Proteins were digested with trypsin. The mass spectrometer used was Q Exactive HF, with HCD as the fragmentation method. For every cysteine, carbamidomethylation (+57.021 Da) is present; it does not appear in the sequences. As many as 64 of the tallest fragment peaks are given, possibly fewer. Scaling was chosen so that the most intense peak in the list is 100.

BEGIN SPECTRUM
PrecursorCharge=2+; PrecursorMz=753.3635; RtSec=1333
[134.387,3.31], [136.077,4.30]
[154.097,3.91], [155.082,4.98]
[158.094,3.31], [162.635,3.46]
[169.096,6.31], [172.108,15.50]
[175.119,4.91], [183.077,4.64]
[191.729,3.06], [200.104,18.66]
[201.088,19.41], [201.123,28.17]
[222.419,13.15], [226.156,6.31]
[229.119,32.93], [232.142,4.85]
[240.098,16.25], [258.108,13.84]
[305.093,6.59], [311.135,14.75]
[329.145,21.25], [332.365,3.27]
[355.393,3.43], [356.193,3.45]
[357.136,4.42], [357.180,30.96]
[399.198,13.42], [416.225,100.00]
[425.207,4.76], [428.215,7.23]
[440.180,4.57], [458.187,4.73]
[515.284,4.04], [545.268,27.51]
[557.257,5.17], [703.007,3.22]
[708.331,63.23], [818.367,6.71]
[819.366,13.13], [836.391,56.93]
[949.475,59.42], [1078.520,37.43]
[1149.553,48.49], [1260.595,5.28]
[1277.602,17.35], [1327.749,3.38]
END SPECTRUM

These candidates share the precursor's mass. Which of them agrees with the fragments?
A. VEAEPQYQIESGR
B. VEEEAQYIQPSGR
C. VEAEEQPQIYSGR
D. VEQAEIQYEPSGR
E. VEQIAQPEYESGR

D.

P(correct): 99%
Fragment ions: 136.077 is Y immonium; 158.094 is y1-NH3; 172.108 is int QA-CO; 175.119 is y1; 183.077 is int AE-H2O; 200.104 is int QA; 201.088 is int AE; 201.123 is a2; 229.119 is b2; 232.142 is y2; 240.098 is int EQ-H2O; 258.108 is int EQ; 311.135 is int EQA-H2O; 329.145 is int EQA; 357.180 is b3; 399.198 is y4-NH3; 416.225 is y4; 428.215 is b4; 458.187 is int EQAE; 545.268 is y5; 557.257 is b5; 708.331 is y6; 819.366 is y7-NH3; 836.391 is y7; 949.475 is y8; 1078.520 is y9; 1149.553 is y10; 1260.595 is y11-NH3